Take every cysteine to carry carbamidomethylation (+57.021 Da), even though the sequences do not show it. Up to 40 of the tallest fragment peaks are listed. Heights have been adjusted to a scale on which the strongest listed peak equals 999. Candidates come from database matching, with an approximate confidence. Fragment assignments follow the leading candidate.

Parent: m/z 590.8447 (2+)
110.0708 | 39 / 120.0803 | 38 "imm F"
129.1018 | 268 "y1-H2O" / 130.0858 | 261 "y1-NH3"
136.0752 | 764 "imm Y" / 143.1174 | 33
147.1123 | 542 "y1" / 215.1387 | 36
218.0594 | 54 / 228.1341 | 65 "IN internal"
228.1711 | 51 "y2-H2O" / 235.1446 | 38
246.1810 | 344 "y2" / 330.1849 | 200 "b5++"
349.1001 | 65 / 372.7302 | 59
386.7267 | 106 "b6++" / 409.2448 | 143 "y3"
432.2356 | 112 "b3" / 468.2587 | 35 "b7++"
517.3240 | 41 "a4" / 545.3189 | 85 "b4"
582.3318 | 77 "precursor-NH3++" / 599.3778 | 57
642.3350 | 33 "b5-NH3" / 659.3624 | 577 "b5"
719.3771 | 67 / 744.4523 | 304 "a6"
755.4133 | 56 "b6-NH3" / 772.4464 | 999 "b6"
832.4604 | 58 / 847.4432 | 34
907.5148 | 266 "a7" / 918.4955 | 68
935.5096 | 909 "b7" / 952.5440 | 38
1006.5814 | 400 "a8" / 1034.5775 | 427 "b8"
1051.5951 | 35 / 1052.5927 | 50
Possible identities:
1. RFQINIYVK: 99%
Chemical formula: C56H89N15O13 | Mass error: -1.3 ppm | Intensity explained: 91% | Cleavages seen: 6 of 8 | From protein: Lysosome membrane protein 2 (SCARB2, Q14108) | Protein's organism: Homo sapiens | Observed mass: 1179.675 Da

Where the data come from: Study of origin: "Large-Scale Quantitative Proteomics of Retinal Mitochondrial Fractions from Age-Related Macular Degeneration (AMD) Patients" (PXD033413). Species sampled: Homo sapiens. Experimental condition: material: retinal pigment epithelium, organelle-enriched fraction; clinical group: no AMD (Minnesota Grading System stage 1). Protease for the digest: trypsin. Analysis was carried out on Orbitrap Fusion Lumos.